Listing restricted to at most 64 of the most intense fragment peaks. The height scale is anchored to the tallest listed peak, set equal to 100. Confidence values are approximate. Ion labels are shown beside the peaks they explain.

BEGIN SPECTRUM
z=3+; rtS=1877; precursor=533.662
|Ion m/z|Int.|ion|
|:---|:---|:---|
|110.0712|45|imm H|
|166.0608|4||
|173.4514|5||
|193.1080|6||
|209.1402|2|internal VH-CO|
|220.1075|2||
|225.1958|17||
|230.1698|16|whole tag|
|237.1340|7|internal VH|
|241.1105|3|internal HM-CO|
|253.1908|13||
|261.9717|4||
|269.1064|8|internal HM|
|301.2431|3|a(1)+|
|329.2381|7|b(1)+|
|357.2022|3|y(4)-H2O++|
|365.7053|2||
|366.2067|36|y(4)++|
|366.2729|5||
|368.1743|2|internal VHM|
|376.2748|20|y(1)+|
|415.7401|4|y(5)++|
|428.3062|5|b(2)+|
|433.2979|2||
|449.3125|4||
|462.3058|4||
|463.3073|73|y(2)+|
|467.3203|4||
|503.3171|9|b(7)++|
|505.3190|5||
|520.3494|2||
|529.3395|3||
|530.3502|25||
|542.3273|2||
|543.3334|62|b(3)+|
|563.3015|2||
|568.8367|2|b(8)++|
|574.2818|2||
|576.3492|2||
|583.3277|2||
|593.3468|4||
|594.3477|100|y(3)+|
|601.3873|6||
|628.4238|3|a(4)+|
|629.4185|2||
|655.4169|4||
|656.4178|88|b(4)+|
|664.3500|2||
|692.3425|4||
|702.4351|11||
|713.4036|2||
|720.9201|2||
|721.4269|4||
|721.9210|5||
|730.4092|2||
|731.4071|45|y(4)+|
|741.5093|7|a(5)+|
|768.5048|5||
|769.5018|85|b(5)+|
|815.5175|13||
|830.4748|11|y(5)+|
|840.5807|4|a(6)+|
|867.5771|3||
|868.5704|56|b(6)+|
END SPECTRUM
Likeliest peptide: [+229.1629]-VVDLIVHMSK[+229.1629] (0.99)
Modified residues: a TMT 6/10/11-plex tag on the N-terminus and a TMT 6/10/11-plex tag on K10 | Theoretical neutral mass: 1597.9631 Da | Backbone bonds with an ion: 9 of 9 | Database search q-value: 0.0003 | Precursor neutral mass: 1597.964 Da

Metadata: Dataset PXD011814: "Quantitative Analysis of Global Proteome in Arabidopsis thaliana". The biological material was derived from Arabidopsis thaliana. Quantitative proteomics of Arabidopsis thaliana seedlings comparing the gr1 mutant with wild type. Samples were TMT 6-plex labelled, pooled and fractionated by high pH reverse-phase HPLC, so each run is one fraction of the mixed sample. Experimental condition: material: seedling. The proteins underwent trypsin digestion. Acquisition: HCD on Q Exactive.